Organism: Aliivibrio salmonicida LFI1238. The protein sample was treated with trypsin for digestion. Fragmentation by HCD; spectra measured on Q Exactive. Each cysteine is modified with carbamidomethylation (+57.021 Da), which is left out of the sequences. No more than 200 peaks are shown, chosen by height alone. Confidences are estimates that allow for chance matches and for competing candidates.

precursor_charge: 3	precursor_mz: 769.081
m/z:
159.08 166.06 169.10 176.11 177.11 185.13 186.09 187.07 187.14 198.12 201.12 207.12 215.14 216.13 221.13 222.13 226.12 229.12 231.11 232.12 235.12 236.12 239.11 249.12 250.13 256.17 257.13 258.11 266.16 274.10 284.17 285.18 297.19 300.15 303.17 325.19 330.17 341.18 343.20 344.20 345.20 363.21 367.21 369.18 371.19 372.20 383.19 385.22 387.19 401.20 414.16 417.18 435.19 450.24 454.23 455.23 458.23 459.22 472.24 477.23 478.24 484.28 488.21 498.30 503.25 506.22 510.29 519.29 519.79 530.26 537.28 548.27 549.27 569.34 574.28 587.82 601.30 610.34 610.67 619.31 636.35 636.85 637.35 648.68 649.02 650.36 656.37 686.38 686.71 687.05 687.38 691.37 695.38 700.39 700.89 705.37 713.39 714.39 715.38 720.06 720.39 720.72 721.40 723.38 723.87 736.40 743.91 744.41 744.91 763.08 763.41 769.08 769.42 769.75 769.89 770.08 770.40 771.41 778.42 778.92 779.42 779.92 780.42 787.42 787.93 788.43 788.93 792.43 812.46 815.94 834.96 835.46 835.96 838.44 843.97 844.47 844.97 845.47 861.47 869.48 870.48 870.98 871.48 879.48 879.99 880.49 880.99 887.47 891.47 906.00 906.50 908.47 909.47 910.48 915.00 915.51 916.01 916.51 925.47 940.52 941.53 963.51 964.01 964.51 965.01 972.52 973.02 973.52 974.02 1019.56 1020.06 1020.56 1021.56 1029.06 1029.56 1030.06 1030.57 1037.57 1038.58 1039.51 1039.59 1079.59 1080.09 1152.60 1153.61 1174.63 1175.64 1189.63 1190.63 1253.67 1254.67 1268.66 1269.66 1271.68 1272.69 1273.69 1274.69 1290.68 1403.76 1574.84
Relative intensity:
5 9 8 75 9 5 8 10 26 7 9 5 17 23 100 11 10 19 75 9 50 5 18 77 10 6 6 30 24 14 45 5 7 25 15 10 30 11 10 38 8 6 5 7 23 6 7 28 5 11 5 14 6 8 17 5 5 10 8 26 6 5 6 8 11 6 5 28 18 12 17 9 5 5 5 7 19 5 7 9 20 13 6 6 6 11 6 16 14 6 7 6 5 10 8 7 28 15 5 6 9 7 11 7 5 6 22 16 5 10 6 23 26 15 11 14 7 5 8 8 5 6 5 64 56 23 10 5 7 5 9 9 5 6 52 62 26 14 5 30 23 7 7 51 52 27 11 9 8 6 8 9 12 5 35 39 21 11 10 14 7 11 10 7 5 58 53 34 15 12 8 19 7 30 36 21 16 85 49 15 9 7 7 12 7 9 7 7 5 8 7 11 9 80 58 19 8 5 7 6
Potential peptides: {"FTLDAALSSKPHPAGVGSALTHK": "99%"}
Mods: none | Molecular formula: C103H165N29O31 | Theoretical neutral mass: 2304.2226 Da | Intensity explained: 84% | Bonds covered: 21 of 22 | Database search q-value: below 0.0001 | Order not fixed by the main ion series: H22-K23
Fragment annotation:
mz,ion
284.17,y2
385.22,y3
498.30,y4
569.34,y5
656.37,y6
713.39,y7
812.46,y8
869.48,y9
940.52,y10
1037.57,y11
519.29,y11²⁺
1174.63,y12
587.82,y12²⁺
1271.68,y13
636.35,y13²⁺
700.39,y14²⁺
743.91,y15²⁺
787.42,y16²⁺
843.97,y17²⁺
879.48,y18²⁺
915.00,y19²⁺
972.52,y20²⁺
648.68,y20³⁺
1029.06,y21²⁺
686.38,y21³⁺
1079.59,y22²⁺
720.06,y22³⁺
249.12,b2
477.23,b4
548.27,b5
619.31,b6
1268.66,b12
266.16,y2-H2O
367.21,y3-H2O
695.38,y7-H2O
1019.56,y11-H2O
1020.56,y11-NH3
510.29,y11-H2O²⁺
1253.67,y13-H2O
778.42,y16-H2O²⁺
834.96,y17-H2O²⁺
906.00,y19-H2O²⁺
963.51,y20-H2O²⁺
231.11,b2-H2O
344.20,b3-H2O
459.22,b4-H2O
530.26,b5-H2O
601.30,b6-H2O
1574.84,b16-H2O
221.13,a2
763.08,p-H2O³⁺
769.08,p³⁺
159.08,int(SA)
169.10,int(PA)
185.13,int(AL)
187.07,int(DA)
187.14,int(TL-CO)
198.12,int(SK-H2O)
201.12,int(LS)
207.12,int(PH-CO)
215.14,int(TL)
216.13,int(SK)
226.12,int(PAG)
229.12,int(LD)
235.12,int(PH)
239.11,int(TH)
256.17,int(AAL)
258.11,int(DAA)
300.15,int(LDA)
303.17,int(SSK)
325.19,int(PAGV)
330.17,int(TLD)
343.20,int(AALS)
363.21,int(KPH)
371.19,int(LDAA)
401.20,int(TLDA)
450.24,int(SKPH)
222.13,a2 iso1
232.12,b2-H2O iso1
236.12,int(PH) iso1
250.13,b2 iso1
285.18,y2 iso1
345.20,b3-H2O iso1
372.20,int(LDAA) iso1
478.24,b4 iso1
519.79,y11²⁺ iso1
549.27,b5 iso1
636.85,y13²⁺ iso1
637.35,y13²⁺ iso2
649.02,y20³⁺ iso1
686.71,y21³⁺ iso1
687.05,y21³⁺ iso2
687.38,y21³⁺ iso3
700.89,y14²⁺ iso1
714.39,y7 iso1
720.39,y22³⁺ iso1
720.72,y22³⁺ iso2
744.41,y15²⁺ iso1
744.91,y15²⁺ iso2
763.41,p-H2O³⁺ iso1
769.42,p³⁺ iso1
769.75,p³⁺ iso2
770.08,p³⁺ iso3
778.92,y16-H2O²⁺ iso1
779.42,y16-H2O²⁺ iso2
779.92,y16-H2O²⁺ iso3
787.93,y16²⁺ iso1
788.43,y16²⁺ iso2
788.93,y16²⁺ iso3
835.46,y17-H2O²⁺ iso1
835.96,y17-H2O²⁺ iso2
844.47,y17²⁺ iso1
844.97,y17²⁺ iso2
845.47,y17²⁺ iso3
870.48,y9 iso1
871.48,y9 iso2
879.99,y18²⁺ iso1
880.49,y18²⁺ iso2
880.99,y18²⁺ iso3
906.50,y19-H2O²⁺ iso1
915.51,y19²⁺ iso1
916.01,y19²⁺ iso2
916.51,y19²⁺ iso3
941.53,y10 iso1
964.01,y20-H2O²⁺ iso1
964.51,y20-H2O²⁺ iso2
965.01,y20-H2O²⁺ iso3
973.02,y20²⁺ iso1
973.52,y20²⁺ iso2
974.02,y20²⁺ iso3
1021.56,y11-NH3 iso1
1029.56,y21²⁺ iso1
1030.06,y21²⁺ iso2
1030.57,y21²⁺ iso3
1038.58,y11 iso1
1080.09,y22²⁺ iso1
1175.64,y12 iso1
1254.67,y13-H2O iso1
1269.66,b12 iso1
1272.69,y13 iso1
1273.69,y13 iso2
1274.69,y13 iso3